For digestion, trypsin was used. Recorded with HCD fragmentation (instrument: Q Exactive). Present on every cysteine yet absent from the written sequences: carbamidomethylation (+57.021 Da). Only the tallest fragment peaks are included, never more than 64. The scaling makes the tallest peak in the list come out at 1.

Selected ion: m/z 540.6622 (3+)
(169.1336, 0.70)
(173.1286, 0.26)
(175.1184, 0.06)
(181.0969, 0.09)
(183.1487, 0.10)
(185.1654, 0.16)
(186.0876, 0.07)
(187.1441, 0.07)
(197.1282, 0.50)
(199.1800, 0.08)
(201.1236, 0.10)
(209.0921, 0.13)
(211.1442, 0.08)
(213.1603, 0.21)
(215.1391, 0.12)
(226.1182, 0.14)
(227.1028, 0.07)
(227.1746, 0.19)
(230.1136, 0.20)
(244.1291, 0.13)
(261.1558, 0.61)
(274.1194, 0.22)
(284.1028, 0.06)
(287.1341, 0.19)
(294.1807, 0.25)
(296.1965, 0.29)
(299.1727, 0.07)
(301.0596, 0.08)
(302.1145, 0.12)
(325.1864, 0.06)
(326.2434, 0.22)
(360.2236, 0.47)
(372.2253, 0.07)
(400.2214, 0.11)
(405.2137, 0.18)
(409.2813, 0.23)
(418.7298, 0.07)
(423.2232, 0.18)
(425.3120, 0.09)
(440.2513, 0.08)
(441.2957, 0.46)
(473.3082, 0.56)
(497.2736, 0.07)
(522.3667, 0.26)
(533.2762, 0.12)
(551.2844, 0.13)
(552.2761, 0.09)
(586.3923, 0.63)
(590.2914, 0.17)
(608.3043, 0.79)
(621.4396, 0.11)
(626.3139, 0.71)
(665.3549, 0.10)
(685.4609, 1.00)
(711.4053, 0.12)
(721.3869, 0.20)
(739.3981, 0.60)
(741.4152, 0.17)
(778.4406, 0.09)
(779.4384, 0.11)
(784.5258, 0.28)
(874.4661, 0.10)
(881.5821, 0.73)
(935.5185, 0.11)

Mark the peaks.
y2 = 261.1558; y3 = 360.2236; y4 = 473.3082; y5 = 586.3923; y6 = 685.4609; y7 = 784.5258; y8 = 881.5821; y8++ = 441.2957; b2 = 227.1028; b6 = 626.3139; b7 = 739.3981; b9 = 935.5185; y2-NH3 = 244.1291; b2-H2O = 209.0921; b4-H2O = 423.2232; b5-H2O = 551.2844; b6-H2O = 608.3043; b7-H2O = 721.3869; a7 = 711.4053; PV-CO internal = 169.1336; PI-CO internal = 183.1487; VL-CO internal = 185.1654; QG internal = 186.0876; IT-CO internal = 187.1441; PV internal = 197.1282; LL-CO internal = 199.1800; PI internal = 211.1442; VL internal = 213.1603; IT internal = 215.1391; LL internal = 227.1746; TQ internal = 230.1136; TQG internal = 287.1341; PVV internal = 296.1965; QGL internal = 299.1727; VLL internal = 326.2434; ITQG internal = 400.2214; LPVV internal = 409.2813; VVLL internal = 425.3120; PITQ internal = 440.2513; PITQG internal = 497.2736; PVVLL internal = 522.3667

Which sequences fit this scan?
EPITQGLPVVLLVNK (0.99)

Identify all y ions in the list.
y2, y3, y4, y5, y6, y7 and y8.

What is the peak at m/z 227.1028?
m/z 227.1028: b2, the first 2 residues (EP), charge 1+.

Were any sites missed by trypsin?
There are none.

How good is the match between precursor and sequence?
Expected m/z 540.6625; deviation -0.6 ppm.